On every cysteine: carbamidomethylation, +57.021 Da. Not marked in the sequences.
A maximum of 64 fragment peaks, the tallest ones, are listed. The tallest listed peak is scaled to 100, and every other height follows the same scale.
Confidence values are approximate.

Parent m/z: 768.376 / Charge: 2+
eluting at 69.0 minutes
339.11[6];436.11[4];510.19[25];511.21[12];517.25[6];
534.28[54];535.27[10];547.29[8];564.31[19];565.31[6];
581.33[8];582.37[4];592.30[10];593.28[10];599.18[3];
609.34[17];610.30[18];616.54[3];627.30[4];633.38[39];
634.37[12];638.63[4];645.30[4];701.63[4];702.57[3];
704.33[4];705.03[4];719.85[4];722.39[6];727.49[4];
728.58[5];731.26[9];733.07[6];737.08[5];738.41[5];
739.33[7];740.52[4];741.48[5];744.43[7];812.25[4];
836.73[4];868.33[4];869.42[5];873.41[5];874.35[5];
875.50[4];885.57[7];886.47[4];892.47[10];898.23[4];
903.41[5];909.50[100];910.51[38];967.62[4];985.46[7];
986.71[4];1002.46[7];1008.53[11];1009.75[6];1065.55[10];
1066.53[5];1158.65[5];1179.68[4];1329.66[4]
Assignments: {"b3-H2O": 339.11, "b5-H2O": 510.19, "y5-NH3": 517.25, "y5": 534.28, "y5 iso1": 535.27, "b6-H2O": 609.34, "b6-NH3": 610.30, "b6": 627.30, "y6": 633.38, "y6 iso1": 634.37, "y7-H2O": 744.43, "y8-NH3": 892.47, "b8": 903.41, "y8": 909.50, "y8 iso1": 910.51, "b9-NH3": 985.46, "b9": 1002.46, "y9": 1008.53, "y10": 1065.55, "y10 iso1": 1066.53, "b10": 1158.65, "y11": 1179.68, "b12-NH3": 1329.66}
Top candidate: ELNNGVFEVRSTNG
ID confidence: high
Formula: C64H102N20O24
Explained intensity: 64%
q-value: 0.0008
Order not fixed by the main ion series: E1-N3, F7-E8, S11-G14

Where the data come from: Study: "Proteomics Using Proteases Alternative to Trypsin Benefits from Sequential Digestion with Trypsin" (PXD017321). Sample from Schizosaccharomyces pombe OY26. The sample: strain: oy26; material: whole cell lysate; extract: in-gel digest with AspN. Protease used: Asp-N. Precursors were fragmented using CID; instrument: LTQ Orbitrap Elite. Fragments were measured at unit resolution, so match them within 0.5 m/z.